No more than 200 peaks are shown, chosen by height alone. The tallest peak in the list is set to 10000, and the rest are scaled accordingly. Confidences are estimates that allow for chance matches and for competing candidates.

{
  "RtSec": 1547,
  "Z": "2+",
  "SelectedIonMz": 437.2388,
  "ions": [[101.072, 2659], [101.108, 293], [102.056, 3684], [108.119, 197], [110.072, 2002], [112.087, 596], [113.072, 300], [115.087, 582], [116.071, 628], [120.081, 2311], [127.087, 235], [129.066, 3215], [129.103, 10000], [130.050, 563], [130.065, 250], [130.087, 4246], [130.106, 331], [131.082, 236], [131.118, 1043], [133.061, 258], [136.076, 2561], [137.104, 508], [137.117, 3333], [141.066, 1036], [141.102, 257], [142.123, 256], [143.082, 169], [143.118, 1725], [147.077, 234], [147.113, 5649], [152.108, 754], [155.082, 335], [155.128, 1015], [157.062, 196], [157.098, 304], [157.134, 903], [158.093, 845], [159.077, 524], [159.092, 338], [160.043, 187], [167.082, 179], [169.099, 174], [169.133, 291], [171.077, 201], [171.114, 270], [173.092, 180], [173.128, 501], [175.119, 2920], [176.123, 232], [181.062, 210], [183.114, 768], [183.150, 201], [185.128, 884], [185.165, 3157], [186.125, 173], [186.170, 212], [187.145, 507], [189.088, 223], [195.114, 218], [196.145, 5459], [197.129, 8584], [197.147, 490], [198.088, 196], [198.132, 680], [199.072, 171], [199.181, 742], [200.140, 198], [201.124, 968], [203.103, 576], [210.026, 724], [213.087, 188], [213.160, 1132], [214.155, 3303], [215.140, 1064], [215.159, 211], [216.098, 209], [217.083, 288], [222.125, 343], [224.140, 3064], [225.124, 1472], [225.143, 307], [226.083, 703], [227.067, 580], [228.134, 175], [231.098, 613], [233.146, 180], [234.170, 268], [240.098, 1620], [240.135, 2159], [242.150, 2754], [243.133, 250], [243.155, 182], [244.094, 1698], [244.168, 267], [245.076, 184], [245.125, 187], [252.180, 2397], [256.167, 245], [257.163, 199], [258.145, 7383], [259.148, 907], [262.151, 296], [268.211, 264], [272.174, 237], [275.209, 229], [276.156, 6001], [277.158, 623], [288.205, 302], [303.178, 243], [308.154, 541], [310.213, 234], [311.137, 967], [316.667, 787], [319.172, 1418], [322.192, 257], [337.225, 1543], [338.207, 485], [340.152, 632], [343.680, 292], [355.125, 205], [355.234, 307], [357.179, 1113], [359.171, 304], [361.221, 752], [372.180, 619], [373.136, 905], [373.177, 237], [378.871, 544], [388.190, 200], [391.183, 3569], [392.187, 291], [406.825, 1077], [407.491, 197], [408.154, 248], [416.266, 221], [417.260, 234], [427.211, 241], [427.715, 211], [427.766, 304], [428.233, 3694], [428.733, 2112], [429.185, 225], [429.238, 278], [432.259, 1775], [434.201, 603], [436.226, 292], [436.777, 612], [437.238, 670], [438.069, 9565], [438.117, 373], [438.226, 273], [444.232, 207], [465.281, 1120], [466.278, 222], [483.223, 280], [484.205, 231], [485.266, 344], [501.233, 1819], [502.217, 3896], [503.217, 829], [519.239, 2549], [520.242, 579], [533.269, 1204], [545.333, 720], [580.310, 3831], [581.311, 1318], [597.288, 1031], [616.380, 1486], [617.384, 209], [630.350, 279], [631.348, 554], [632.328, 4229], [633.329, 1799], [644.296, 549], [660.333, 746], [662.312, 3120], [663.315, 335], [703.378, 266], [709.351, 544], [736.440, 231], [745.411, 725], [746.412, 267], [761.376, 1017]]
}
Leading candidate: QLLQDEK
Est. probability: 99%
Modified residues: none
Mass error: +3.1 ppm
Bond coverage: 6 of 6
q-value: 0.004
Measured neutral mass: 872.463 Da
Order not fixed by the main ion series: none
Fragment annotation:
y1-H2O 129.103
y2-H2O 258.145
y2 276.156
y1 147.113
y1-NH3 130.087
y5 632.328
y4-NH3 502.217
b5-H2O 580.310
p-H2O(2+) 428.233
imm(E) 102.056
y3 391.183
a2 214.155
b2-H2O 224.140
b2 242.150
a1 101.072
y4 519.239
p-H2O(2+) 13C 428.733
y4-H2O 501.233
y5 13C 633.329
b3-H2O 337.225
b2-NH3 225.124
b5-H2O 13C 581.311
b4-H2O 465.281
int. LQD 357.179
y2-H2O 13C 259.148
int. QDE 373.136
y4-NH3 13C 503.217
y5(2+) 316.667
y6 745.411
p(2+) 437.238
y2 13C 277.158
y4 13C 520.242
b6-H2O 709.351
y5-NH3(2+) 308.154
b3-NH3 338.207
b2-H2O 13C 225.143
b3 355.234
imm(K) 101.108
y3 13C 392.187
p-H2O(2+) 13C2 429.238
y6 13C 746.412
a2 13C 215.159
int. QDE-H2O 355.125
b2 13C 243.155

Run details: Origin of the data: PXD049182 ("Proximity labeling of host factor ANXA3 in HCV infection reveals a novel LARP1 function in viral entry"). SILAC-labeled Huh7.5 cells, biotin labeling, streptavidin pull-down of mixed light/heavy lysates, SDS-PAGE and in-gel trypsin digestion; nanoAcquity C18 60 min gradient, Q Exactive DDA top15 HCD. Recorded for this sample: organism: Homo sapiens; hepatitis C virus; strain: Huh7.5; material: cell lysate streptavidin pull-down; extract: biotinylated proteins, streptavidin enrichment, in-gel trypsin digest. The proteins were cleaved with trypsin. The fragmentation method was HCD, and the measurements were made on Q Exactive.